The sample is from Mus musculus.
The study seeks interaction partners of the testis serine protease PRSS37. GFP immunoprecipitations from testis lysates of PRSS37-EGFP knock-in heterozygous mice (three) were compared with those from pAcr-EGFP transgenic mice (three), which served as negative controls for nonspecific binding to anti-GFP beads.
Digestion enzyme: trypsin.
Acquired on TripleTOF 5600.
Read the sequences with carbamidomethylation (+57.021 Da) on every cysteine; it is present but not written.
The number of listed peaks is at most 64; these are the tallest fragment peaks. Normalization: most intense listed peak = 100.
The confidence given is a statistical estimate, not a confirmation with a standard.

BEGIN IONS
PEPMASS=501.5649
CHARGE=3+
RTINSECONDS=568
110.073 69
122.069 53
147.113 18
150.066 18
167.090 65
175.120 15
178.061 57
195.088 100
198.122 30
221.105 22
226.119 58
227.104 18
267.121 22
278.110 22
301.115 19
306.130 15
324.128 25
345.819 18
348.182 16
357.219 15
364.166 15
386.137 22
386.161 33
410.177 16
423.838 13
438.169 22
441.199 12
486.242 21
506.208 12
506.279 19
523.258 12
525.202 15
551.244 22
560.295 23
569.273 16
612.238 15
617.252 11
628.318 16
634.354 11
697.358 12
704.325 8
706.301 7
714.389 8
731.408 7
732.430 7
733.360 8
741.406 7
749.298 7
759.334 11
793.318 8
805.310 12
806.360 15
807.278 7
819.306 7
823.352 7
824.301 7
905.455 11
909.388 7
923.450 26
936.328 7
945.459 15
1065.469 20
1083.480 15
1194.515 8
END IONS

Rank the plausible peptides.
{"GHPQCPEHGENLK": "99%"}

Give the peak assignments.
195.088 -> b2; 110.073 -> Imm-H; 167.090 -> a2; 923.450 -> y8; 324.128 -> int(EHG); 560.295 -> y5; 438.169 -> int(HGEN); 1065.469 -> y9-H2O; 301.115 -> int(GEN); 147.113 -> y1; 357.219 -> y3-NH3; 612.238 -> int(PQCPE); 1083.480 -> y9; 697.358 -> y6; 905.455 -> y8-H2O; 1194.515 -> y10-NH3; 749.298 -> int(PQCPEH)

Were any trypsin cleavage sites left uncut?
Zero missed sites.

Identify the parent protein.
E3 ubiquitin-protein ligase TRIM69 (Trim69, Q80X56), residues 112 to 124.